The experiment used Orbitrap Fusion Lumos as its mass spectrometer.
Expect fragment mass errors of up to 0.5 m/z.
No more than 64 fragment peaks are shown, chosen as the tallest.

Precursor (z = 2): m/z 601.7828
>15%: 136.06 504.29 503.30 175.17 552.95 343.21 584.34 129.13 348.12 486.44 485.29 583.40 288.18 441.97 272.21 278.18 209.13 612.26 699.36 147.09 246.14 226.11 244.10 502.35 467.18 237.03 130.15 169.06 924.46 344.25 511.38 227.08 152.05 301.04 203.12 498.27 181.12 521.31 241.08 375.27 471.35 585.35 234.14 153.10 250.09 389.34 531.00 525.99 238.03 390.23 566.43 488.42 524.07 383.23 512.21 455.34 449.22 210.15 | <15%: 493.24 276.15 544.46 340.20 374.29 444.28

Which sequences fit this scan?
T[Phospho]PPKSPGDPAR (confidence 0.99)

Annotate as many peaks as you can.
175.17 = y1; 181.12 = b2-H3PO4; 246.14 = y2; 278.18 = b3-H3PO4; 343.21 = y3; 348.12 = a3; 493.24 = b5-H3PO4; 498.27 = y5-NH3; 504.29 = b4; 511.38 = y10++; 552.95 = p-H3PO4++; 612.26 = y6; 699.36 = y7; 924.46 = y9